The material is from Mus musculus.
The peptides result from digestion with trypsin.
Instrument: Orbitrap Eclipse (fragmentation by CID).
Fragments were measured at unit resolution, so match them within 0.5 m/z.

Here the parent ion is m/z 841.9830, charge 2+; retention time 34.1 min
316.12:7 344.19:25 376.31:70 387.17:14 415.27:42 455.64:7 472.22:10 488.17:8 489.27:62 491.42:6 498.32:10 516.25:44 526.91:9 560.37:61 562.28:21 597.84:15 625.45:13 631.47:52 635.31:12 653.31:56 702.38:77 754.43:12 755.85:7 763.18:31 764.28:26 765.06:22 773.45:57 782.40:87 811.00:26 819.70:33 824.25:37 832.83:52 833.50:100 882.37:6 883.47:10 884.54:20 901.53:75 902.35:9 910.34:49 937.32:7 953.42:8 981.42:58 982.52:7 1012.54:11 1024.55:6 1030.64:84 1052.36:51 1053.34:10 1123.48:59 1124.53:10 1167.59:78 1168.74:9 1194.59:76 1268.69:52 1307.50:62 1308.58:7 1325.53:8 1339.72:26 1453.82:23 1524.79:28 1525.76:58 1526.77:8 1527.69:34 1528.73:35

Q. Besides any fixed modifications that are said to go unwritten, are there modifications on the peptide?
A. Yes, record a TMT 6/10/11-plex tag on the N-terminus and a TMT 6/10/11-plex tag on K12.

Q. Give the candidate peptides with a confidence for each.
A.
#1 (+229.16)-NATHEQAAAALK(+229.16) [0.99]

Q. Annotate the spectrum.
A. 782.40 (b5), 1030.64 (y8), 1167.59 (y9), 702.38 (y5), 1194.59 (b10), 901.53 (y7), 376.31 (y1), 489.27 (y2), 1307.50 (b11), 560.37 (y3), 1123.48 (b9), 981.42 (b7), 773.45 (y6), 653.31 (b4), 1268.69 (y10), 832.83 (parent-18^2), 631.47 (y4), 1052.36 (b8), 910.34 (b6), 516.25 (b3), 415.27 (b2), 1339.72 (y11), 344.19 (b1), 562.28 (b9^2), 884.54 (y7-17), 597.84 (b10^2), 387.17 (a2), 754.43 (a5), 635.31 (b4-18), 1012.54 (y8-18), 1124.53 (b9 iso1), 1053.34 (b8 iso1), 498.32 (b3-18), 472.22 (y2-17), 883.47 (y7-18), 526.91 (b8^2), 1168.74 (y9 iso1), 902.35 (y7 iso1), 953.42 (a7), 488.17 (a3), 316.12 (a1), 1308.58 (b11 iso1), 455.64 (b6^2), 982.52 (b7 iso1), 1024.55 (a8), 491.42 (b7^2), 882.37 (a6)

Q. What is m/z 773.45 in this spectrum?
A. What appears at m/z 773.45 is y6, namely the last 6 residues (AAAALK), charge 1+.

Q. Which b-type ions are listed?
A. b1, b2, b3, b4, b5, b6, b7, b8, b9, b10 and b11.

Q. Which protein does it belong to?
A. Disks large homolog 3 (Dlg3, P70175), residues 460 to 471.